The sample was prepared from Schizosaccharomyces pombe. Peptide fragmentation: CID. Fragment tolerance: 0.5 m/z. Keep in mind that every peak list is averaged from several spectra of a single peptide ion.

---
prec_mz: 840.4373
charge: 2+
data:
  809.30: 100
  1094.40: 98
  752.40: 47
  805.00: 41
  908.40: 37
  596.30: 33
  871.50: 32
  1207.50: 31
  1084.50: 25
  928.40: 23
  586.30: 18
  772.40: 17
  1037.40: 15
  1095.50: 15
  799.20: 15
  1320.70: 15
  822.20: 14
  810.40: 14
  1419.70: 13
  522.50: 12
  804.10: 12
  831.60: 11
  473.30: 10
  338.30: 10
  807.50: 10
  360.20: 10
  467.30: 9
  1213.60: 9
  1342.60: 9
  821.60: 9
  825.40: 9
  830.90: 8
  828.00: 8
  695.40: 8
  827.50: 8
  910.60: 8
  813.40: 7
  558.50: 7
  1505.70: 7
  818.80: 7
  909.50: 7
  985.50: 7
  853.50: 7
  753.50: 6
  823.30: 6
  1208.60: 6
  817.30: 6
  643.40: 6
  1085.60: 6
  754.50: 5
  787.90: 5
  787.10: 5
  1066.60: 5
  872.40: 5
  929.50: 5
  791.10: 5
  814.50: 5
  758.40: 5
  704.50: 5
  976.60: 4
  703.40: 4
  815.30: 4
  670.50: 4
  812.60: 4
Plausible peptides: {"LM(ox)VLLGEVGGVEEYR": 0.99}
Modified residues: oxidation on M2; Elemental formula: C74H122N18O24S; Bonds covered: 13 of 14; Source protein: Probable ATP-citrate synthase subunit 1 (SPBC1703.07, Q9P7W3)
Annotation: {"338.30": "y2", "467.30": "y3", "596.30": "y4", "695.40": "y5", "752.40": "y6", "809.30": "y7", "908.40": "y8", "1037.40": "y9", "1094.40": "y10", "1207.50": "y11", "1320.70": "y12", "1419.70": "y13", "360.20": "b3", "473.30": "b4", "586.30": "b5", "643.40": "b6", "772.40": "b7", "871.50": "b8", "928.40": "b9", "985.50": "b10", "1084.50": "b11", "1213.60": "b12", "1342.60": "b13", "1505.70": "b14", "853.50": "b8-H2O", "910.60": "b9-H2O", "1066.60": "b11-H2O", "558.50": "a5", "831.60": "precursor-H2O²⁺", "753.50": "y6+i", "810.40": "y7+i", "872.40": "b8+i", "909.50": "y8+i", "929.50": "b9+i", "1085.60": "b11+i", "1095.50": "y10+i", "1208.60": "y11+i"}